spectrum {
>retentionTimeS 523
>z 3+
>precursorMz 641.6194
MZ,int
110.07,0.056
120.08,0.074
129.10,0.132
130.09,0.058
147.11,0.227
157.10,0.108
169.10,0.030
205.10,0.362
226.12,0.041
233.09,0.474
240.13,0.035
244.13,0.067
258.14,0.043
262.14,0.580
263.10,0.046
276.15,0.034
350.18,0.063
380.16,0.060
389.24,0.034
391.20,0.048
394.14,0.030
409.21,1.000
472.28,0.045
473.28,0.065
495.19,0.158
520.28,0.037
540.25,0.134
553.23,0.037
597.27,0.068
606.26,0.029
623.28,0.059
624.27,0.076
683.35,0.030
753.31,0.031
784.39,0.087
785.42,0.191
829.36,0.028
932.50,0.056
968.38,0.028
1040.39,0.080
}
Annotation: {"Imm-H": 110.07, "y1-H2O": 129.10, "y1-NH3": 130.09, "y1": 147.11, "y2-H2O": 258.14, "y2": 276.15, "y3": 389.24, "y4": 520.28, "b5": 553.23, "b6-H2O": 606.26, "b6": 624.27, "y5": 683.35, "b7": 753.31, "y6": 784.39, "b10": 1040.39}
Ranking:
1. HAQDTAEGDDVTYMLEK | near certain
Molecular formula: C80H123N21O32S; Calculated mass: 1921.8364 Da; Neutral mass: 1921.836 Da; Order not shown by the fragments: H1-T5, G8-D10

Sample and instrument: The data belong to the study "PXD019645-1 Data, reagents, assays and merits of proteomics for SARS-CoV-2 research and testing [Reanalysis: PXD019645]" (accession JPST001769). The sample was digested using trypsin. Recorded on Orbitrap Fusion Lumos.